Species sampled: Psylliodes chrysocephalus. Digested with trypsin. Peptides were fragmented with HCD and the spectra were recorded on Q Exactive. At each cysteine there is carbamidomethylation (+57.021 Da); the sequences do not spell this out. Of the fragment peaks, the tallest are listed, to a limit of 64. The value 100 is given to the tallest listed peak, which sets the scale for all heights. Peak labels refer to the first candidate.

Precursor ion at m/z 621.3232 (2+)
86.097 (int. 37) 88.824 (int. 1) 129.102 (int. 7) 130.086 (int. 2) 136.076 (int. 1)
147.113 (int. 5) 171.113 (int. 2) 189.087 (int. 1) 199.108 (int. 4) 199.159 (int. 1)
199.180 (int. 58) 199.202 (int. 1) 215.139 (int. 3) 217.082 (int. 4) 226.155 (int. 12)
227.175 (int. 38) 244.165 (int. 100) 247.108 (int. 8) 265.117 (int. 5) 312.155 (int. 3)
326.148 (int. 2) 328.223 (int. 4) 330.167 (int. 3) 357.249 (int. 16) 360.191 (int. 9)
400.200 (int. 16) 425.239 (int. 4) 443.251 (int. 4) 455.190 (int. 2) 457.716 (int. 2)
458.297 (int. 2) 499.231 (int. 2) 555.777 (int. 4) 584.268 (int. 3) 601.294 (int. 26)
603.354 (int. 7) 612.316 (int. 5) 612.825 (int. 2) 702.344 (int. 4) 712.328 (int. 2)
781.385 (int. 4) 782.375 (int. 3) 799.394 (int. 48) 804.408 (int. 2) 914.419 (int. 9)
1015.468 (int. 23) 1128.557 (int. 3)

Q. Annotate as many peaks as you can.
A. 147.113 y1 +K, 601.294 y5, 702.344 y6 +T, 799.394 y7 +P, 400.200 y7^2+, 914.419 y8 +D, 457.716 y8^2+, 1015.468 y9 +T, 1128.557 y10 +L, 227.175 b2 +IL, 328.223 b3 +T, 443.251 b4 +D, 129.102 y1-18, 130.086 y1-17, 584.268 y5-17, 781.385 y7-18, 782.375 y7-17, 499.231 y9-18^2+, 555.777 y10-18^2+, 425.239 b4-18, 199.180 a2, 612.316 parent-18^2+, 171.113 internal-PT-28, 189.087 internal-TD-28, 199.108 internal-PT, 215.139 internal-LT, 217.082 internal-TD, 312.155 internal-LTD-18, 326.148 internal-PNN, 330.167 internal-LTD, 455.190 internal-PNNE, 86.097 immonium L/I

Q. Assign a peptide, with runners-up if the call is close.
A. ILTDPTPNNEK - very high

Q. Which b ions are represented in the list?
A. b2, b3 and b4.

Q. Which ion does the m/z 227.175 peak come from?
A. The peak at m/z 227.175 comes from b2, that is, the first 2 residues (IL), charge 1+.

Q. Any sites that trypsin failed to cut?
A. No.